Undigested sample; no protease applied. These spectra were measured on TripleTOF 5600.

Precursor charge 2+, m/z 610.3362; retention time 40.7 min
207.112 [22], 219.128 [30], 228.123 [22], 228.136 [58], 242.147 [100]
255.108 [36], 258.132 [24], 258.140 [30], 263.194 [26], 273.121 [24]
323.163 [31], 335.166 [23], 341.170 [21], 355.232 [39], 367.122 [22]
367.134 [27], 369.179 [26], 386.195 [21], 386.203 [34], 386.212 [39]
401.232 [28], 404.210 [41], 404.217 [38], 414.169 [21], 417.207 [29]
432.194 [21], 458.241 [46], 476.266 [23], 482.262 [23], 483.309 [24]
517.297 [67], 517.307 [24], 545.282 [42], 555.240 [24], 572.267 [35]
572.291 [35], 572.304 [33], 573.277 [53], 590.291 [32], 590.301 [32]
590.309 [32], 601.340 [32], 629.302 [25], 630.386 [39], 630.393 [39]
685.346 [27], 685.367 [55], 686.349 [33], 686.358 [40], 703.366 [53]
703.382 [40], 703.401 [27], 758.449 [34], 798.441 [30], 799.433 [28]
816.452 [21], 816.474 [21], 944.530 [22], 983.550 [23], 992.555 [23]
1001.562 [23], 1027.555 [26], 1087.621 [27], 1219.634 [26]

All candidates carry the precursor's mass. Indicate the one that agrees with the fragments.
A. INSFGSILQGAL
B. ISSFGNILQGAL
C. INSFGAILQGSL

C

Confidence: 0.99
Interpreted peaks:
y2	219.128
b2	228.136
GAI internal	242.147
QGS-H2O internal	255.108
y3-H2O	258.140
QGS internal	273.121
ILQ internal	355.232
y4-H2O	386.203
y4	404.217
y5	517.297
b6-H2O	572.291
b6-NH3	573.277
b6	590.291
parent-H2O++	601.340
y6	630.386
b7-H2O	685.367
b7-NH3	686.349
b7	703.382
y8	758.449
b8-H2O	798.441
b8-NH3	799.433
b8	816.452
b9	944.530
b10-H2O	983.550
y10	992.555
b10	1001.562